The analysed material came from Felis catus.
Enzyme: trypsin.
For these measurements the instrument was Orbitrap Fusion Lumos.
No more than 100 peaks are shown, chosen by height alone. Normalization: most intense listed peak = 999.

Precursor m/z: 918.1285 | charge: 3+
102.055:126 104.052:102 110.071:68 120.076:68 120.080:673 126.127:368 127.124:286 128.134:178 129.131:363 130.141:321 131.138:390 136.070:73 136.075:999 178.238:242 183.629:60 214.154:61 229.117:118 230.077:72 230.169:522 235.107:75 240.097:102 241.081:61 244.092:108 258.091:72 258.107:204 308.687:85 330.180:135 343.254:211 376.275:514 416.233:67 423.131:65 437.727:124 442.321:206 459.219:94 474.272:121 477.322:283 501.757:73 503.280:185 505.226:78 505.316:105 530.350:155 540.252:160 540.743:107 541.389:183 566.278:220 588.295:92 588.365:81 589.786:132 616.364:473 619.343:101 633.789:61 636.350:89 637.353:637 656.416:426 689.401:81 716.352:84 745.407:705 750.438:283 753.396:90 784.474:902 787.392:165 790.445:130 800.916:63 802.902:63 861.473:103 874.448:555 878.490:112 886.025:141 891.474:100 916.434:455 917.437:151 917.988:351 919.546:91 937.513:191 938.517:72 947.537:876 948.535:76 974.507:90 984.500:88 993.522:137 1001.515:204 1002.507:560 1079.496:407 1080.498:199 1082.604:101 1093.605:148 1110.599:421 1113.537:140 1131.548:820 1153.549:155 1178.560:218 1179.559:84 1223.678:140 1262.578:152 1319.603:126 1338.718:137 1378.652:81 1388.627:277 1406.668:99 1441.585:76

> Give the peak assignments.
immonium F 120.080 | tag reporter 126.127 | tag reporter 127.124 | tag reporter 128.134 | tag reporter 129.131 | tag reporter 130.141 | tag reporter 131.138 | immonium Y 136.075 | tag ion 230.169 | b1 343.254 | y1 376.275 | internal-FC[Carbamidomethyl]D 423.131 | b2 442.321 | y2 477.322 | b3 541.389 | y3-H2O 619.343 | y3 637.353 | b4 656.416 | y4 750.438 | b5 784.474 | y5-NH3 861.473 | y5 878.490 | a6 919.546 | b6 947.537 | b6 isotope 948.535 | y6 993.522 | a7 1082.604 | b7 1110.599 | y7 1153.549 | b8 1223.678 | b9 1338.718

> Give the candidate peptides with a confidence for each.
[TMT6plex]-IVVDQYYLDNFC[Carbamidomethyl]DQLC[Carbamidomethyl]TK[TMT6plex] - 99%

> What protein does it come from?
Complement component C6 (C6, A0ABI7YTL9), residues 50 to 67.